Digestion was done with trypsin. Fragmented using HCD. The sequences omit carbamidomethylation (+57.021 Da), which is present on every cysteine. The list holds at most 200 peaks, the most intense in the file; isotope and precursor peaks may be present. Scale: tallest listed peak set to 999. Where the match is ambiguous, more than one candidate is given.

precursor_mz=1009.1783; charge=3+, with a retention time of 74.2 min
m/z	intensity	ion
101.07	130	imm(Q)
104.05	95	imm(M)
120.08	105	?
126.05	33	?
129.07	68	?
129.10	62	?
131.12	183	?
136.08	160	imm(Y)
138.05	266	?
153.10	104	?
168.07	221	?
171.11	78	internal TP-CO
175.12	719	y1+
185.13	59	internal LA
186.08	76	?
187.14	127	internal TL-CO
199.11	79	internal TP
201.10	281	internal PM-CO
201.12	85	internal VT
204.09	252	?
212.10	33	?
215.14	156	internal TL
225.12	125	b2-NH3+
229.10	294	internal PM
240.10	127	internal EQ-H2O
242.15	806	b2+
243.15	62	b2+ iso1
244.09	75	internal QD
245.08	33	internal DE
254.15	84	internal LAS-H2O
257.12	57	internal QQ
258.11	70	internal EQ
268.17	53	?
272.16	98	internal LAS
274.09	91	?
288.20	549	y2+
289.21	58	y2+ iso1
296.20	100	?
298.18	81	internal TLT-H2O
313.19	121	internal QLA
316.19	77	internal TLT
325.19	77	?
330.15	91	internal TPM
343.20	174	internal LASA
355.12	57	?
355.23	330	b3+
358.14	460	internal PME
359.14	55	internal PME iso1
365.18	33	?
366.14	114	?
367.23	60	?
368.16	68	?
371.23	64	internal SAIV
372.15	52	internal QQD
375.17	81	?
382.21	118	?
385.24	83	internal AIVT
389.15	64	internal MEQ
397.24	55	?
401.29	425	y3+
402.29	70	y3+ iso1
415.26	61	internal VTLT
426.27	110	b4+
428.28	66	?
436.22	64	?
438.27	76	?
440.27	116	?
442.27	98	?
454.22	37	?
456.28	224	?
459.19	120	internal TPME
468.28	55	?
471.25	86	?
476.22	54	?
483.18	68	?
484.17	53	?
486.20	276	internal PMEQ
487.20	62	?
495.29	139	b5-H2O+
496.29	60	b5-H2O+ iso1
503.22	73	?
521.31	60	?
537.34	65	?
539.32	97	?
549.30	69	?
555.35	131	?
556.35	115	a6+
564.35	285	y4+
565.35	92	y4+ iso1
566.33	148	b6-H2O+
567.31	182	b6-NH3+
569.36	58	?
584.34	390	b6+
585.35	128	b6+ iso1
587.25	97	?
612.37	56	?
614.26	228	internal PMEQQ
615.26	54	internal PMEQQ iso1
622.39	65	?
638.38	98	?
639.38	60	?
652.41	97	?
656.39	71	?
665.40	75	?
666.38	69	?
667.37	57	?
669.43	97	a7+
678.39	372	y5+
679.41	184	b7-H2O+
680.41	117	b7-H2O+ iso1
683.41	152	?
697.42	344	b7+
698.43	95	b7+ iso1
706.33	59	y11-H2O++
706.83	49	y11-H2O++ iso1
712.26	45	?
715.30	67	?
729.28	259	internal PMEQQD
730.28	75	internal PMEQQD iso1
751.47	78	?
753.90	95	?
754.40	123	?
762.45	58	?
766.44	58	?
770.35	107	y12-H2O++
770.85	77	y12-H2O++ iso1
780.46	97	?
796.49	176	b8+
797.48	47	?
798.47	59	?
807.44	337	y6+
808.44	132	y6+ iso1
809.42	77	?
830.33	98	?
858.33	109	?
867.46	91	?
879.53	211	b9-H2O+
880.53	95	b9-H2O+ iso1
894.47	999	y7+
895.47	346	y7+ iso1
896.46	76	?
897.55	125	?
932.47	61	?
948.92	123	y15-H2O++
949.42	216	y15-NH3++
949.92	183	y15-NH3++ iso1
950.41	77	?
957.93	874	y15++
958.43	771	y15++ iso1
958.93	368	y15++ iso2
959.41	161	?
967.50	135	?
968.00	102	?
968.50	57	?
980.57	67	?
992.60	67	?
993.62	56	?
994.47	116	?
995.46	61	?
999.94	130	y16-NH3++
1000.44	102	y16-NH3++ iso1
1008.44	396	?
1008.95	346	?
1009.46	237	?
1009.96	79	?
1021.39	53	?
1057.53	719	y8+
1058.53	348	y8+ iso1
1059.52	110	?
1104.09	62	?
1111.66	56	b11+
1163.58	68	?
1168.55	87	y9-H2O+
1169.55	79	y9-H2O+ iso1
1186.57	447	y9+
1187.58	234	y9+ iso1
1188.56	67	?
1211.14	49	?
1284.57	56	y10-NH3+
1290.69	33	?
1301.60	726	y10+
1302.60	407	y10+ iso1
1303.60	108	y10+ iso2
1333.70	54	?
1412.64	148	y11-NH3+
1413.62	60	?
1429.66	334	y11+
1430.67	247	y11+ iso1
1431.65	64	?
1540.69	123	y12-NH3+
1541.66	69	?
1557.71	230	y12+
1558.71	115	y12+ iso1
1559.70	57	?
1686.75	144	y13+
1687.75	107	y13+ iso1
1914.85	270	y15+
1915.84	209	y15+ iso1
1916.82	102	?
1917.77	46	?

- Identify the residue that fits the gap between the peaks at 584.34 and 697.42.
  gap=113.08; residue=leucine or isoleucine (L/I); residue mass=113.08

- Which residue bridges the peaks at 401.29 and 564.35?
  The distance between the peaks is 163.06, which fits the residue mass of tyrosine (Y), 163.06.

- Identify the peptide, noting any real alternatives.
  LQLASAIVTLTPMEQQDEYSENYILR
Confidence: 99%

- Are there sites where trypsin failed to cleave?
  No missed cleavages.

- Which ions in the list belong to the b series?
  b2, b3, b4, b6, b7, b8 and b11.

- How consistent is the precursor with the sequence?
  With a calculated m/z of 1009.1777, the error comes to +0.6 ppm.